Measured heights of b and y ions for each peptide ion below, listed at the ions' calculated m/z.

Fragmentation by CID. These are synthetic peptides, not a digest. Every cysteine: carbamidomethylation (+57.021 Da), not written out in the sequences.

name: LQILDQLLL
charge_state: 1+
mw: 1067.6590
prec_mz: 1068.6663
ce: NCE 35
peak_list:
  - [355.234, 1, "b3"]
  - [468.318, 2, "b4"]
  - [583.345, 6, "b5"]
  - [711.404, 7, "b6"]
  - [824.488, 42, "b7"]
  - [827.524, 2, "y7"]
  - [937.572, 100, "b8"]
  - [955.582, 8, "y8"]

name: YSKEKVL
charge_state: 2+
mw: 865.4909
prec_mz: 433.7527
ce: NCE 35
peak_list:
  - [132.102, 8, "y1"]
  - [231.170, 13, "y2"]
  - [251.103, 18, "b2"]
  - [308.705, 21, "y5++"]
  - [352.221, 19, "y6++"]
  - [359.265, 52, "y3"]
  - [368.205, 100, "b6++"]
  - [379.198, 4, "b3"]
  - [488.308, 14, "y4"]
  - [508.240, 10, "b4"]
  - [616.403, 39, "y5"]
  - [636.335, 22, "b5"]
  - [703.435, 22, "y6"]
  - [735.404, 31, "b6"]

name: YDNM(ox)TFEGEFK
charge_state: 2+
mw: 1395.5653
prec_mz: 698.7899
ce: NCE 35
peak_list:
  - [279.098, 10, "b2"]
  - [294.181, 36, "y2"]
  - [393.140, 13, "b3"]
  - [423.224, 10, "y3"]
  - [480.245, 71, "y4"]
  - [502.723, 2, "y8++"]
  - [540.176, 32, "b4"]
  - [559.745, 80, "y9++"]
  - [609.288, 63, "y5"]
  - [617.258, 2, "y10++"]
  - [641.224, 15, "b5"]
  - [756.356, 69, "y6"]
  - [788.292, 12, "b6"]
  - [857.404, 100, "y7"]
  - [917.335, 14, "b7"]
  - [974.356, 3, "b8"]
  - [1004.439, 22, "y8"]
  - [1103.399, 27, "b9"]
  - [1118.482, 37, "y9"]
  - [1233.509, 19, "y10"]
  - [1250.467, 19, "b10"]

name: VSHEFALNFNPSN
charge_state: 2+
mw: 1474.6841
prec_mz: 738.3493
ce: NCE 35
peak_list:
  - [220.093, 1, "y2"]
  - [317.146, 47, "y3"]
  - [431.188, 14, "y4"]
  - [453.209, 3, "b4"]
  - [578.257, 6, "y5"]
  - [580.280, 4, "b10++"]
  - [600.278, 8, "b5"]
  - [628.807, 8, "b11++"]
  - [671.315, 15, "b6"]
  - [672.323, 30, "b12++"]
  - [688.815, 2, "y12++"]
  - [692.300, 26, "y6"]
  - [784.399, 42, "b7"]
  - [805.384, 7, "y7"]
  - [876.421, 6, "y8"]
  - [898.442, 16, "b8"]
  - [1023.489, 2, "y9"]
  - [1045.510, 38, "b9"]
  - [1152.532, 1, "y10"]
  - [1159.553, 100, "b10"]

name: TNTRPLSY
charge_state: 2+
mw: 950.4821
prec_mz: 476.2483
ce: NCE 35
peak_list:
  - [182.081, 52, "y1"]
  - [216.098, 52, "b2"]
  - [269.113, 59, "y2"]
  - [317.146, 15, "b3"]
  - [382.197, 4, "y3"]
  - [385.711, 56, "b7++"]
  - [425.725, 7, "y7++"]
  - [635.351, 22, "y5"]
  - [683.383, 63, "b6"]
  - [736.399, 100, "y6"]
  - [770.416, 70, "b7"]

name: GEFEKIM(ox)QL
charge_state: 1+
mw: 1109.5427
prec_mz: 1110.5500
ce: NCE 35
peak_list:
  - [334.140, 2, "b3"]
  - [407.196, 1, "y3"]
  - [463.182, 17, "b4"]
  - [520.280, 2, "y4"]
  - [591.277, 16, "b5"]
  - [648.375, 15, "y5"]
  - [704.361, 100, "b6"]
  - [777.417, 9, "y6"]
  - [851.397, 38, "b7"]
  - [924.486, 20, "y7"]
  - [979.455, 53, "b8"]

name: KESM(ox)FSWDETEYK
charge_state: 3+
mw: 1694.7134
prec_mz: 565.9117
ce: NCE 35
peak_list:
  - [246.610, 2, "b4++"]
  - [258.145, 3, "b2"]
  - [310.176, 20, "y2"]
  - [320.144, 3, "b5++"]
  - [335.158, 2, "y5++"]
  - [345.177, 3, "b3"]
  - [363.660, 48, "b6++"]
  - [392.672, 17, "y6++"]
  - [439.219, 12, "y3"]
  - [456.700, 36, "b7++"]
  - [485.711, 53, "y7++"]
  - [492.212, 20, "b4"]
  - [514.213, 51, "b8++"]
  - [529.227, 18, "y8++"]
  - [540.266, 32, "y4"]
  - [578.734, 16, "b9++"]
  - [602.761, 5, "y9++"]
  - [629.258, 6, "b10++"]
  - [639.281, 28, "b5"]
  - [669.309, 37, "y5"]
  - [676.279, 5, "y10++"]
  - [693.780, 20, "b11++"]
  - [719.795, 2, "y11++"]
  - [726.313, 43, "b6"]
  - [775.311, 23, "b12++"]
  - [784.336, 100, "y6"]
  - [912.392, 13, "b7"]
  - [970.415, 55, "y7"]
  - [1027.419, 3, "b8"]
  - [1057.447, 4, "y8"]